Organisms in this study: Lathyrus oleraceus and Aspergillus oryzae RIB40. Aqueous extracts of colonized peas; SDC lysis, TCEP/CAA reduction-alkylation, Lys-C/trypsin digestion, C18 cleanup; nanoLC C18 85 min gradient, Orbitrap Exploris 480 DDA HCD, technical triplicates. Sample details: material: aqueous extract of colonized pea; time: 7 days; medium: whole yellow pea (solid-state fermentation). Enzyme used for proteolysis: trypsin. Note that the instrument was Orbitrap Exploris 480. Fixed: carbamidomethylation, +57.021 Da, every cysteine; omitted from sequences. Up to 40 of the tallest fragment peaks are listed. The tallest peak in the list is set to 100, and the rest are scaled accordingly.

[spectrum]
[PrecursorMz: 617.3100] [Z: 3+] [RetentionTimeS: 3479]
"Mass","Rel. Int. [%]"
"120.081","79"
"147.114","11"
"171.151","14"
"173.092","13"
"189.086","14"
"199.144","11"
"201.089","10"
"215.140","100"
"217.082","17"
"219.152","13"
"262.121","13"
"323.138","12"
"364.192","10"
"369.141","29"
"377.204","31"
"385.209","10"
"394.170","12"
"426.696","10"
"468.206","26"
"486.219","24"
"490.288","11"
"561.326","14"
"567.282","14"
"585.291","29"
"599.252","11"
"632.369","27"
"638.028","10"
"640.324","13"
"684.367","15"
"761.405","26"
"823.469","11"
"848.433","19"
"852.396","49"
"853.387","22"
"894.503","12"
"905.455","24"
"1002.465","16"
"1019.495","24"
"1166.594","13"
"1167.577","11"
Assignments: 147.114: y1 +K | 377.204: y3 +TE | 490.288: y4 +L | 561.326: y5 +A | 632.369: y6 +A | 761.405: y7 +E | 848.433: y8 +S | 905.455: y9 +G | 1019.495: y10 +N | 201.089: b2 +EA | 486.219: b5 +ADV | 585.291: b6 +V | 684.367: b7 +V | 1002.465: y10-NH3 | 369.141: b4-H2O | 468.206: b5-H2O | 567.282: b6-H2O | 173.092: a2 | 171.151: VV-CO internal | 189.086: SE-CO internal | 199.144: VV internal | 215.140: LT internal | 217.082: SE internal | 262.121: FN internal | 385.209: ADVV internal | 120.081: F immonium
Potential peptides:
* EAADVVVFNGSEAALTEK 0.99
Matched intensity: 75%
Source protein: Copper-containing nitrite reductase (AO090012000170, Q2UDH5)
Location: 318-335
Protein's organism: Aspergillus oryzae